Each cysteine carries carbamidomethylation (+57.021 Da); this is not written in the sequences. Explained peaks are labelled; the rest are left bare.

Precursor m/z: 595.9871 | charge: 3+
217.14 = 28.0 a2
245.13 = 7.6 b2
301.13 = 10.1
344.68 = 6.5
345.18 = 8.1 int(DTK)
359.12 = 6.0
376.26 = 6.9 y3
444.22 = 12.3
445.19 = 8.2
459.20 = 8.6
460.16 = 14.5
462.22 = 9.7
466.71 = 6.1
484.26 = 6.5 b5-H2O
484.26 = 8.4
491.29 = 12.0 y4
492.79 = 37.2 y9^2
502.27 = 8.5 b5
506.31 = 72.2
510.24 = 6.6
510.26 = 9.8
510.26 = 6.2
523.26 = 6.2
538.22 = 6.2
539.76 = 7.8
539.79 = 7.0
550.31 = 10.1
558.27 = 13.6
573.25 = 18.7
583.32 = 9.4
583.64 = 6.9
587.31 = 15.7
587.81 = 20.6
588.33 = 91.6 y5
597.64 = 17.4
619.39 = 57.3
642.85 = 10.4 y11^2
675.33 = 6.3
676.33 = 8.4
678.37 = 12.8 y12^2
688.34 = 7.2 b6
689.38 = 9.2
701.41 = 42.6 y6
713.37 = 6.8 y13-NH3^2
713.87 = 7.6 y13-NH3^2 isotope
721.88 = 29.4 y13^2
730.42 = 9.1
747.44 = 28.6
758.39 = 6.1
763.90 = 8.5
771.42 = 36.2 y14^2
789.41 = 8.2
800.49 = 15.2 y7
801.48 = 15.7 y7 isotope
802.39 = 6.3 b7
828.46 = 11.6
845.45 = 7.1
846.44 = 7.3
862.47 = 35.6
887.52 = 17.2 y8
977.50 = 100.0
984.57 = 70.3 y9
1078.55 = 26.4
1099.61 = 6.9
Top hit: MLVSAWNPSVLPDTKK
Confidence: 0.50
Other candidates: MIVSAWNPSVLPDTKK, probability 0.50
The I/L forms fit the peaks equally well.
Likely also present: LTDDQIFALR [z=2] - 445.19 = b4, 506.31 = y4, 573.25 = b5, 619.39 = y5, 747.44 = y6, 862.47 = y7, 977.50 = y8, 1078.55 = y9

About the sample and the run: Sample source (organism): Flavobacterium sp. F52. The sample: material: whole cells; medium: minimal A medium with glucose. Protease: trypsin. Which instrument? Orbitrap Fusion.